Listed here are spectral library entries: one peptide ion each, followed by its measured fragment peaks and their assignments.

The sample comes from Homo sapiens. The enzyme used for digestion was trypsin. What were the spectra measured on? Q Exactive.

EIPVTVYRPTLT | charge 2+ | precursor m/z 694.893
169.134 4 int(PV-CO)
197.129 3 int(PV)
215.139 3 a2
280.166 1 int(PVT-H2O)
298.176 2 int(PVT)
431.252 1 y4
587.353 2 y5
750.414 22 y6
849.487 16 y7
950.531 100 y8
1049.600 25 y9
1146.653 46 y10
Match probability: 0.99

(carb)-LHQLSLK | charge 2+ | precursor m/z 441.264
129.102 19 a1
130.086 15 y1-NH3
136.076 6
147.113 16 y1
166.061 2
173.129 1
175.118 2
183.150 1
197.128 2
211.009 34
213.006 9
223.155 4
235.144 2
238.821 2
251.150 21
260.197 15 y2
266.125 14 int(HQ)
273.167 3
277.130 3
289.164 2
294.157 17 b2
311.177 9
329.184 4 int(QLS)
345.702 3
347.231 11 y3
363.219 100 y6 2+
379.208 16 int(HQL)
405.187 18 b3-NH3
419.758 13
422.216 21 b3
448.231 29
460.312 25 y4
535.300 10 b4
561.318 38
571.347 53 y5-NH3
579.324 18
588.373 69 y5
604.323 17 b5-H2O
622.328 16 b5
725.432 50 y6
Match probability: 0.90

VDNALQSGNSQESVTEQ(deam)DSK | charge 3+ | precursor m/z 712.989
187.108 1 a2
216.098 1 int(QS)
231.098 2 y4-NH3 2+
234.145 6 y2
242.150 2 int(LQ)
259.104 1 int(SGN)
299.172 2 int(NAL)
301.115 6 int(DNA)
329.146 7 b3
346.137 3 int(SGNS)
349.173 4 y3
363.166 1
370.138 1
370.211 1
372.189 3 a4
397.172 1
400.184 12 b4
414.198 7 int(DNAL)
439.160 2
457.165 6
460.202 3 y4-H2O
478.216 11 y4
496.243 2 b5-NH3
513.265 9 b5
589.249 4 y5-H2O
607.259 21 y5
690.286 7 y6-H2O
708.305 100 y6
807.375 35 y7
894.403 91 y8
1005.442 20 y9-H2O
1023.452 78 y9
1134.482 26 y10-NH3
Match probability: 0.99